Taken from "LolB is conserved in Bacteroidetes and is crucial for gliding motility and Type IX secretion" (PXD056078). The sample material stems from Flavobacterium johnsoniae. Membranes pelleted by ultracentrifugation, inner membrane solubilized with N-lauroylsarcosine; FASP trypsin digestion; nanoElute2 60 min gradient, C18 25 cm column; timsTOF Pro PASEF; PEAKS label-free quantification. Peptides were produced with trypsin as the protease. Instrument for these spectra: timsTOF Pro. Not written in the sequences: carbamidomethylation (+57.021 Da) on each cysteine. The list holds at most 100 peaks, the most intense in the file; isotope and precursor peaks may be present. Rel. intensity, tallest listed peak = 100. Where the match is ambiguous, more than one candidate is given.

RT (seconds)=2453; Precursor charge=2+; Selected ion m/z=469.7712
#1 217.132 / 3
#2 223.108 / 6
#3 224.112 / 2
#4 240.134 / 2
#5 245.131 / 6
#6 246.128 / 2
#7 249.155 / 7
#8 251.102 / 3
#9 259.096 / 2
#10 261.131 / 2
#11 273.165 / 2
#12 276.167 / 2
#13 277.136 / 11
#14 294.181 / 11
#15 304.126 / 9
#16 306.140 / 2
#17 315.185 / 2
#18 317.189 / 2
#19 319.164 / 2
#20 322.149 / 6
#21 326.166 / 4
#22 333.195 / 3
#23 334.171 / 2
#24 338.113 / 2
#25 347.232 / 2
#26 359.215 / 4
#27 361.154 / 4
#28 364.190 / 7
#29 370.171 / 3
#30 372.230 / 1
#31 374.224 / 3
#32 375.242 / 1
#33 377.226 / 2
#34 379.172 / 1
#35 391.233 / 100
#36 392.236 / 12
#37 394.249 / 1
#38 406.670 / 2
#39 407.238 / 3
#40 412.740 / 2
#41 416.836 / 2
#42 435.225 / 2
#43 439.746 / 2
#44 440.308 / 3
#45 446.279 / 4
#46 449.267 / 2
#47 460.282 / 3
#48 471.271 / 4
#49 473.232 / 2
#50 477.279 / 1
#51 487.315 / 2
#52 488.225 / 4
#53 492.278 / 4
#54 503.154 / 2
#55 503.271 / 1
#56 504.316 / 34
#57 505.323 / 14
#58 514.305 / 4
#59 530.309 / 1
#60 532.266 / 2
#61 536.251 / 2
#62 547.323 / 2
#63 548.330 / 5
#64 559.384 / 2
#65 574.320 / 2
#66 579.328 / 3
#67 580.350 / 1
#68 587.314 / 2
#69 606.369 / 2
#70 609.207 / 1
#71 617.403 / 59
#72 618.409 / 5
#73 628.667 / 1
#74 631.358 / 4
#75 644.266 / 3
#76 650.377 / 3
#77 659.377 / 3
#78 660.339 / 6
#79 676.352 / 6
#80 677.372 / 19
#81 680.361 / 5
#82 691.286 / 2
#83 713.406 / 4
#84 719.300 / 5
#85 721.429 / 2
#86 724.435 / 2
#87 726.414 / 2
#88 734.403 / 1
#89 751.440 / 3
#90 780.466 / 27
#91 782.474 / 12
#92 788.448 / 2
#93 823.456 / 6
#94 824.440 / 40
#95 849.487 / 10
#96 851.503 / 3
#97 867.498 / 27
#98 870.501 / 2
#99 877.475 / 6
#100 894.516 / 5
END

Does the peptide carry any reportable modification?
Nope.

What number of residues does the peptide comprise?
Length: 8 residues.

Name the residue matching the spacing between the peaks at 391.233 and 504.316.
The distance between the peaks is 113.083, which fits the residue mass of leucine or isoleucine (L/I), 113.084.

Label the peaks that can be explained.
y2 +FK = 294.18, y3 +P = 391.23, y4 +L = 504.32, y5 +L = 617.40, y6 +Y = 780.47, y7 +S = 867.50, b4 = 435.23, y7-H2O = 849.49, b3-H2O = 304.13, internal-PF-CO = 217.13, internal-SY-CO = 223.11, internal-PF = 245.13, internal-SY = 251.10, internal-SYL = 364.19, internal-SY-CO M+1 = 224.11, y3 M+1 = 392.24, y4 M+1 = 505.32, y5 M+1 = 618.41

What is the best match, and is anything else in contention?
ASYLLPFK
Reliability: 99%

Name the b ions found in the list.
b4.